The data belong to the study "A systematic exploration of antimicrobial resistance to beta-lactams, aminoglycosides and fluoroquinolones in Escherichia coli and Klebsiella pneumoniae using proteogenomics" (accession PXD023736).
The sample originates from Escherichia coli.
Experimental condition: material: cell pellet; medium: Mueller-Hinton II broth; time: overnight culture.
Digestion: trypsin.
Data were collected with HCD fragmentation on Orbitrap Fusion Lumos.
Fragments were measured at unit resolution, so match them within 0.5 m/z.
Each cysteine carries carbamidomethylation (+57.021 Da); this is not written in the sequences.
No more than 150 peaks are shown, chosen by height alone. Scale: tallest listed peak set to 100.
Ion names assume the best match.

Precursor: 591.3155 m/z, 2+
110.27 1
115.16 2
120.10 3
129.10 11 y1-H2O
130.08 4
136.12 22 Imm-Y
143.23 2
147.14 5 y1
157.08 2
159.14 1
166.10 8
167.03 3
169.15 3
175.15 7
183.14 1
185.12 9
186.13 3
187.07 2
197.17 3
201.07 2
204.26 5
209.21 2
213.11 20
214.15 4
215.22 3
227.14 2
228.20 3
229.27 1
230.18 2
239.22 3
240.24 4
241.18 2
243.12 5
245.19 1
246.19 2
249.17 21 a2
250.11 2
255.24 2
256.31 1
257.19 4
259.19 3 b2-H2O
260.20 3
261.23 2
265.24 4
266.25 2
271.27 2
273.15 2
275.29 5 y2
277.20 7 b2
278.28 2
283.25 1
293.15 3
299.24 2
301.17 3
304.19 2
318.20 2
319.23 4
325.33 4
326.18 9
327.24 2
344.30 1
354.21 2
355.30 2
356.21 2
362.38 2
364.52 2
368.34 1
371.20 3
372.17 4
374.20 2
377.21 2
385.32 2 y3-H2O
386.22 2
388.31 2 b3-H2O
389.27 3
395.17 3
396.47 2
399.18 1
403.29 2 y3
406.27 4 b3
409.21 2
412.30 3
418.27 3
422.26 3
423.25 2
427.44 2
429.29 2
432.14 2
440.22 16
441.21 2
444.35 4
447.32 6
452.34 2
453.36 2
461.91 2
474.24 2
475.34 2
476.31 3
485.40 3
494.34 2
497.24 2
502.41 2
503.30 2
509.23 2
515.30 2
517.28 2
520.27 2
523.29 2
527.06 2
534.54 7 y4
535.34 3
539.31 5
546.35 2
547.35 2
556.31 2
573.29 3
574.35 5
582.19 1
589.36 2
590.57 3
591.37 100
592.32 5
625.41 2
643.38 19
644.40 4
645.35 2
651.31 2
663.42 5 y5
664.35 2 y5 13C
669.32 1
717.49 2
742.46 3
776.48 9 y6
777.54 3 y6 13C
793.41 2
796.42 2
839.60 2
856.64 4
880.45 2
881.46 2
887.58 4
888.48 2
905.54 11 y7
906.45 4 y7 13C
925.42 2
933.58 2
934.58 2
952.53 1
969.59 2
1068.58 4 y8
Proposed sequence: LYELEMQKK (prob. 99%)
Molecular formula: C53H88N12O16S | Theoretical neutral mass: 1180.6162 Da | Precursor mass error: +0.2 ppm | Share of listed intensity explained: 21% | Cleavages seen: 8 of 8 | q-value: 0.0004 | From protein: Peptide chain release factor 2 (prfB, P66024) | Taxon: Escherichia coli